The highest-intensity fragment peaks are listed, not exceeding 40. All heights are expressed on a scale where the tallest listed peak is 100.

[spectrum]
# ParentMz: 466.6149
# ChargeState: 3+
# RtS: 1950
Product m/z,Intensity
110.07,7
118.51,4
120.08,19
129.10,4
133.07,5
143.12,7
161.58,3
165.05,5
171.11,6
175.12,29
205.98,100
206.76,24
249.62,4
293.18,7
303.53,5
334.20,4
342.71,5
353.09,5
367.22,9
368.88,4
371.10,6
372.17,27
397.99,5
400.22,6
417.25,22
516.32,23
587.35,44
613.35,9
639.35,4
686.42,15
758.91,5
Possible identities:
- TKHFVVVAVLER	99%
Modified residues: none; Calculated monoisotopic mass: 1396.8191 Da; Precursor error: +2.7 ppm; Protein's organism: Pyrococcus furiosus; Residues the ladder does not order: T1-V5, L10-E11
Ion assignments: 110.07 = imm(H); 120.08 = imm(F); 143.12 = internal VA-CO; 171.11 = internal VA; 175.12 = y1; 400.22 = y3-NH3; 417.25 = y3; 516.32 = y4; 587.35 = y5; 613.35 = b5; 686.42 = y6

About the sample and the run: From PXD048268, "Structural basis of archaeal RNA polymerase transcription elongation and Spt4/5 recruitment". The biological material was derived from Pyrococcus furiosus. Conditions of this sample: strain: HisOnly; material: His-tag affinity eluate from cell lysate; genotype: plasmid expressing 6xHis-tag only; treatment: pulldown bait: His-tag only (control); time: 12 hours growth; medium: half-strength SME with yeast extract, peptone, pyruvate; setting: 95 °C, anaerobic. Proteolytic enzyme: trypsin. Run on Q Exactive HF.